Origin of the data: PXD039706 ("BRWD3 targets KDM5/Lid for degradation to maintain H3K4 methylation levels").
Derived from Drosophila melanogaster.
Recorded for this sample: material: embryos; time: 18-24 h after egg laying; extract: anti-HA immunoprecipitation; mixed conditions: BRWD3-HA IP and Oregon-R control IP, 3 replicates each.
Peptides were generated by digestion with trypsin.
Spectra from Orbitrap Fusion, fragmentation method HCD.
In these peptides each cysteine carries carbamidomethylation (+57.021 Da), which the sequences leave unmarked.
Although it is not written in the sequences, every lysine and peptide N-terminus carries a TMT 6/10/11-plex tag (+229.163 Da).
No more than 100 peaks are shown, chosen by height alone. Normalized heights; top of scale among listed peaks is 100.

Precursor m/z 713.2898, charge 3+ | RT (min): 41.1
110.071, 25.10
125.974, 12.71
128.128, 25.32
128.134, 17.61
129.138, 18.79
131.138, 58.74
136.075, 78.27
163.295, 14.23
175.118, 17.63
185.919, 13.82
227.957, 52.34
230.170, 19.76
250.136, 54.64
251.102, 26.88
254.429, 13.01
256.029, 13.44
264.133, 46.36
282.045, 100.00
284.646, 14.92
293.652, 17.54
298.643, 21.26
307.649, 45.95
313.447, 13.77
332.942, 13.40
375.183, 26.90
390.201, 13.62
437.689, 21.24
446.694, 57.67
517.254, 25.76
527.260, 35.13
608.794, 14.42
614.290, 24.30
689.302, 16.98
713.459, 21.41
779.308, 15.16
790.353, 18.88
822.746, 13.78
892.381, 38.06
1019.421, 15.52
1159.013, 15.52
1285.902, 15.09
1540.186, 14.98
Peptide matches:
- CHSYDYNDTGDM(+15.99)VCR (90%)
Mods: oxidation on M12; Mass error: -1.2 ppm; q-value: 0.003; Residues the ladder does not order: Y4-D5, Y6-D11, M12-C14
Fragment ions: 175.118 y1 | 390.201 b1 | 527.260 b2 | 264.133 b2^2 | 614.290 b3 | 307.649 b3^2 | 892.381 b5 | 446.694 b5^2 | 779.308 b11^2 | 517.254 y4-64 | 689.302 y6-64 | 790.353 y7-64 | 1019.421 y9-64 | 298.643 b3-18^2 | 437.689 b5-18^2 | 251.102 internal-SY | 110.071 immonium H | 136.075 immonium Y | 230.170 whole tag | 128.128 reporter ion | 128.134 reporter ion | 129.138 reporter ion | 131.138 reporter ion